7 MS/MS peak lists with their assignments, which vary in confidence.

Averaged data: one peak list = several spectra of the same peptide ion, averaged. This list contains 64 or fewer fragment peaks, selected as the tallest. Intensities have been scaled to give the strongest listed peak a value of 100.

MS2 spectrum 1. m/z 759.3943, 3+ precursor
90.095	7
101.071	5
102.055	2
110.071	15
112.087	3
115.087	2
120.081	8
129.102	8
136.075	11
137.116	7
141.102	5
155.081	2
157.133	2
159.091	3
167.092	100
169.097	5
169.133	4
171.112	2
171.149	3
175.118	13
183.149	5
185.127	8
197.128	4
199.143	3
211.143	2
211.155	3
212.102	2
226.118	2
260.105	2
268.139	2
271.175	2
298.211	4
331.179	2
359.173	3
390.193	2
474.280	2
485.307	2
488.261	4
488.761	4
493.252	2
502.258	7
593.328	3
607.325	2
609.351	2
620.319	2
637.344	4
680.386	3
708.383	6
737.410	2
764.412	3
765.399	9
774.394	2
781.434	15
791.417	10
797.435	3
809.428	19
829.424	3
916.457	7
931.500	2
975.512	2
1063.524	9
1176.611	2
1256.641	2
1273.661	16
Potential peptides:
* RVFAYATH(+57.02)PIFSGNAANNLR 99%
Modifications: carbamidomethylation on H8; Matched intensity: 41%; Protein's organism: Escherichia coli
Assigned peaks:
- 110.07: Imm-H
- 112.09: Imm-R-NH3
- 120.08: b2-NH3++
- 136.08: Imm-Y
- 175.12: y1
- 271.18: y2-NH3
- 474.28: b4
- 493.25: b8-H2O++
- 502.26: b8++
- 607.33: b10++
- 609.35: a5
- 620.32: b5-NH3
- 637.34: b5
- 680.39: a6
- 708.38: b6
- 781.43: a7
- 791.42: b7-H2O
- 809.43: b7
- 829.42: y8
- 916.46: y9
- 1063.52: y10
- 1176.61: y11
- 1256.64: y12-NH3
- 1273.66: y12

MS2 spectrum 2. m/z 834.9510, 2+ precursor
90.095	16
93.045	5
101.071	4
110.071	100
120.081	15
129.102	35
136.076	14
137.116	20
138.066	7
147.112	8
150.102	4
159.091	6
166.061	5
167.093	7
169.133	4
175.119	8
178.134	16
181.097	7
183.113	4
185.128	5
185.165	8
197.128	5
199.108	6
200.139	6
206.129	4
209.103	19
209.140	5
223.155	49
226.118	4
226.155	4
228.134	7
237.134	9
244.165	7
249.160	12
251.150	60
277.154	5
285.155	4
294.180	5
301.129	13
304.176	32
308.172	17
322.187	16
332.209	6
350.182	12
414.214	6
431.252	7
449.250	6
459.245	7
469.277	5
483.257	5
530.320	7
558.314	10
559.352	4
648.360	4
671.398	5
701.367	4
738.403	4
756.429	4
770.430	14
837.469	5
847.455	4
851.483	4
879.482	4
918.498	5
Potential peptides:
* HLAHVLSEK(+8.01)YHLVD 90%
Modifications: a heavy SILAC label on K9; Matched intensity: 54%; Protein's organism: Escherichia coli
Assigned peaks:
- 110.07: Imm-H
- 136.08: Imm-Y
- 185.13: LA internal
- 209.10: AH internal
- 209.14: HV-CO internal
- 223.16: a2
- 237.13: HV internal
- 251.15: b2
- 301.13: YH internal
- 304.18: b3-H2O
- 308.17: AHV internal
- 322.19: b3
- 414.21: YHL internal
- 431.25: a4
- 459.25: b4
- 483.26: y4
- 530.32: a5
- 558.31: b5
- 671.40: b6
- 701.37: y12-NH3++

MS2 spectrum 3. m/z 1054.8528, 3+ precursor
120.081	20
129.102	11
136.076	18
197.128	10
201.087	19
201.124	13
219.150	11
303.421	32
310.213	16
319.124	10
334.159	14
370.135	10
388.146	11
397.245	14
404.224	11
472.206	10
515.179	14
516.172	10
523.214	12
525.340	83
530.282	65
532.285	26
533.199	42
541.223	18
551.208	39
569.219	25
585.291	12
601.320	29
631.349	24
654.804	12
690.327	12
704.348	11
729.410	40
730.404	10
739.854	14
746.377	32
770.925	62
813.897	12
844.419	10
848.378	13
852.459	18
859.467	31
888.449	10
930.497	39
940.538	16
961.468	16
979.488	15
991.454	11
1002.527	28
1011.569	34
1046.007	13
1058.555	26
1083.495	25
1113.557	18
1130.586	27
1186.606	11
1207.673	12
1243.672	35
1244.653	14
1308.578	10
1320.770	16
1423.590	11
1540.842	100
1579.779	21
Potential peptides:
* AEAAELEVDELKSQ(+0.98)LADYQQALDVQQTR 75%
* AEAAELEVDELKSQLADYQ(+0.98)QALDVQQTR 15%
Localization is not certain.
Protein's organism: Escherichia coli
Assigned peaks under the best match:
- 136.08: Imm-Y
- 201.09: b2
- 404.22: y3
- 472.21: b5
- 532.29: y4
- 585.29: b6
- 631.35: y5
- 746.38: y6
- 859.47: y7
- 930.50: y8
- 1058.56: y9
- 1186.61: y10

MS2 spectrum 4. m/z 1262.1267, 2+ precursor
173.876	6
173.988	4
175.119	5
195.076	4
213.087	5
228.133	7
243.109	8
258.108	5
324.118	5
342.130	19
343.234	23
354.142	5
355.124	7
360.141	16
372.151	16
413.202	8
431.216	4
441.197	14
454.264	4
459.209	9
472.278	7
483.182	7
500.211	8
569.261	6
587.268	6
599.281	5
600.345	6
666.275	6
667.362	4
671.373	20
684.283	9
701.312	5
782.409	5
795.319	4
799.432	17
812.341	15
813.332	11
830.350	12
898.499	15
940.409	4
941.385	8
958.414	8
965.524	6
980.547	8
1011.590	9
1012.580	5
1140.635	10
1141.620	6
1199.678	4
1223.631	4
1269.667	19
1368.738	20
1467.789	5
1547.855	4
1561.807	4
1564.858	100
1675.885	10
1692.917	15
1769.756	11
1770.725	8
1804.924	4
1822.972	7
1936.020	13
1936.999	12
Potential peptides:
* ETEVQNEQ(+0.98)PVVEEIVQAQEPVK 98%
Modifications: deamidation on Q8; Matched intensity: 73%; Protein's organism: Escherichia coli
Assigned peaks:
- 213.09: b2-H2O
- 228.13: VQ internal
- 243.11: QN internal
- 258.11: QE internal
- 342.13: b3-H2O
- 343.23: y3
- 354.14: QNE-H2O internal
- 360.14: b3
- 372.15: QNE internal
- 431.22: a4
- 441.20: b4-H2O
- 454.26: y4-H2O
- 459.21: b4
- 472.28: y4
- 569.26: b5-H2O
- 587.27: b5
- 667.36: PVVEEI internal
- 671.37: y6
- 684.28: b6-NH3
- 701.31: b6
- 782.41: y7-NH3
- 799.43: y7
- 812.34: b7-H2O
- 813.33: b7-NH3
- 830.35: b7
- 898.50: y8
- 941.39: b8-H2O
- 1011.59: y9
- 1012.58: y9 M+1
- 1140.64: y10
- 1141.62: y10 M+1
- 1269.67: y11
- 1368.74: y12
- 1564.86: y14
- 1675.89: y15-H2O
- 1804.92: y16-H2O
- 1937.00: y17

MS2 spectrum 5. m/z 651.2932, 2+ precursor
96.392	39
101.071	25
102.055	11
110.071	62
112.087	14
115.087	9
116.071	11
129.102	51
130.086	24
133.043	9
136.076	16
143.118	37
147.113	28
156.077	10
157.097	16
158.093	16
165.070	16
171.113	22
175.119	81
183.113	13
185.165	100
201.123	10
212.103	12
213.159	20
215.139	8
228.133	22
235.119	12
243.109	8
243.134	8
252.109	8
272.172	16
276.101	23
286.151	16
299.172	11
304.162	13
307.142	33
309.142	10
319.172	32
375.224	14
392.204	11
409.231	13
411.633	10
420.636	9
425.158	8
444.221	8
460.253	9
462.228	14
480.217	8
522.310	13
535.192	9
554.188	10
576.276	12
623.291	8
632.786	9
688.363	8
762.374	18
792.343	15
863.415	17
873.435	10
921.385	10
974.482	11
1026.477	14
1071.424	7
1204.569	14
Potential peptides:
* AGM(+15.99)YTTVQDGSR 90%
Modifications: oxidation on M3; Matched intensity: 23%
Assigned peaks:
- 101.07: a2
- 112.09: Imm-R-NH3
- 136.08: Imm-Y
- 158.09: y1-NH3
- 175.12: y1
- 212.10: b3-CH4SO
- 276.10: b3
- 319.17: y3
- 762.37: y7
- 863.42: y8
- 1026.48: y9

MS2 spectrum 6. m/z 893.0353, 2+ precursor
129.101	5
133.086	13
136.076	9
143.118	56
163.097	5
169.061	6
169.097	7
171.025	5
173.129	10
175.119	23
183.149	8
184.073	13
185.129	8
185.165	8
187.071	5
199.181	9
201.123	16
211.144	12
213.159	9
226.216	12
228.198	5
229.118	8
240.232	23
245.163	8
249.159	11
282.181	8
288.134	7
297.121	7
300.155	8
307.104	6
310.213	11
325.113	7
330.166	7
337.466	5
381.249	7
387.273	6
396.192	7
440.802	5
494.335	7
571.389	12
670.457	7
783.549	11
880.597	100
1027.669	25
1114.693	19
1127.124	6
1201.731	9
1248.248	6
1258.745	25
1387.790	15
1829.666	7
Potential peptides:
* VKAVEGSSFPLVALLVR 98%
Modifications: none; Matched intensity: 59%
Assigned peaks:
- 169.06: EG-H2O internal
- 175.12: y1
- 185.13: AL internal
- 185.17: LV-CO internal
- 187.07: EG internal
- 201.12: VE-CO internal
- 211.14: b2-NH3
- 213.16: LV internal
- 229.12: VE internal
- 282.18: b3-NH3
- 300.16: AVE internal
- 310.21: PLV internal
- 381.25: b4-NH3
- 387.27: y3
- 440.80: y8++
- 494.34: PLVAL internal
- 571.39: y5
- 670.46: y6
- 783.55: y7
- 880.60: y8
- 1027.67: y9
- 1114.69: y10
- 1201.73: y11
- 1258.75: y12
- 1387.79: y13

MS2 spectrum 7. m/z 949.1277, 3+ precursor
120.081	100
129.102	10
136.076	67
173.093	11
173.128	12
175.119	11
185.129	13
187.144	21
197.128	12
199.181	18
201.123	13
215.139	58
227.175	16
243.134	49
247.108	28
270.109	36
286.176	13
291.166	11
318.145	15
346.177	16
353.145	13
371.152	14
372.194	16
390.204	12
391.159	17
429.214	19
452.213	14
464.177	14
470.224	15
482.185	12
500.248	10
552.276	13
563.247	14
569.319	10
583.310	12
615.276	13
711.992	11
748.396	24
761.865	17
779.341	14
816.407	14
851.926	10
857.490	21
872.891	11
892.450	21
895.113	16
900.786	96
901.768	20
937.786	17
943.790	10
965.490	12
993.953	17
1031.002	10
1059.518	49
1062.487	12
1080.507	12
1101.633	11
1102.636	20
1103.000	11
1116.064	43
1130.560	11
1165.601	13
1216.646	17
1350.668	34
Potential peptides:
* EP(+15.99)GDTVLGMNLAHGGHLTHGSPVNFSGK 85%
* other 15%
Modifications: oxidation on P2; Matched intensity: 26%; Protein's organism: Escherichia coli
Assigned peaks:
- 120.08: Imm-F
- 129.10: y1-H2O
- 291.17: y3
- 552.28: y5
- 748.40: y7
- 816.41: y16++
- 851.93: y17++
- 892.45: y9
- 965.49: y19++
- 1031.00: y20++
- 1059.52: y21++
- 1116.06: y22++
- 1130.56: y11
- 1165.60: y23++

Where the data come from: Source species: Escherichia coli. Fragment ions were generated by HCD.